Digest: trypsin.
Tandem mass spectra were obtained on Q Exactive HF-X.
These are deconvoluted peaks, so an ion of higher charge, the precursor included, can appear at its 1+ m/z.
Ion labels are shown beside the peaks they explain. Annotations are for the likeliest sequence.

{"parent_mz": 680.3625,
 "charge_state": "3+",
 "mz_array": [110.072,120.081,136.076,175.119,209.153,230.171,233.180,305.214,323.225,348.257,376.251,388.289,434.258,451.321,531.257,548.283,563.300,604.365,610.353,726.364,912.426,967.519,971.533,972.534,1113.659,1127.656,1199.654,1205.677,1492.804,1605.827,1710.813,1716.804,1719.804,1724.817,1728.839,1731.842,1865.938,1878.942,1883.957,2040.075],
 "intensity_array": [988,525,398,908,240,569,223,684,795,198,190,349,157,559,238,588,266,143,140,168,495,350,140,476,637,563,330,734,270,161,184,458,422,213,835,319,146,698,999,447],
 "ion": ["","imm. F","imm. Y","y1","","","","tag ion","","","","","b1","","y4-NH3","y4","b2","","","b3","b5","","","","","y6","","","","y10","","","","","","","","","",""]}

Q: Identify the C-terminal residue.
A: R, that is, arginine.

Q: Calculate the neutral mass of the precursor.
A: By the relation M = (m/z − 1.00728) × 3, M is 2038.066 Da.

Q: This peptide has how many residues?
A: Length: 11 residues.

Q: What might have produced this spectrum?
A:
1. [+304.2071]-EEYADFK[+304.2071]PFER - very high, 99%

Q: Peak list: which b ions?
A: b1, b2, b3 and b5.